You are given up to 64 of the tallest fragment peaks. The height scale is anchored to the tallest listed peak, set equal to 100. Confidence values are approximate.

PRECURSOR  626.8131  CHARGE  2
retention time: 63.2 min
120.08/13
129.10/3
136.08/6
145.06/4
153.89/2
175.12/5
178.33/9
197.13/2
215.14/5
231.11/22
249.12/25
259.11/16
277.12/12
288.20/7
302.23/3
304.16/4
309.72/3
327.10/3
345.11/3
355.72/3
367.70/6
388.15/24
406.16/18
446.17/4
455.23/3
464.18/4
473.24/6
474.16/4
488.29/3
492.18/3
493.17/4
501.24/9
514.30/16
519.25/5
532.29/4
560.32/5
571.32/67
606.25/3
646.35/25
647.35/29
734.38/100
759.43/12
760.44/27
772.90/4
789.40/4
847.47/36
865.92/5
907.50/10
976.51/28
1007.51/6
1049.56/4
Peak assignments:
175.12: y1
304.16: y2
514.30: y4
571.32: y5
734.38: y6
367.70: y6(2+)
847.47: y7
976.51: y8
277.12: b2
406.16: b3
519.25: b4
259.11: b2-18
388.15: b3-18
501.24: b4-18
249.12: a2
120.08: imm F
136.08: imm Y
Leading candidate: EFEIYGPIER
Confidence: 99%
Other possibilities: none in contention
Modifications: none; Formula: C58H85N13O18; Calculated monoisotopic mass: 1251.6136 Da; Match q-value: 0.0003; Measured neutral mass: 1251.612 Da; Order taken from the database: E1-F2, P7-I8

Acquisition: The study covers Yarrowia lipolytica and Rhodotorula toruloides. Sample details: strain: IFO0880; material: cells; method: label-free data-dependent acquisition, Orbitrap Fusion Lumos. Protease: trypsin. Peptide fragmentation: HCD.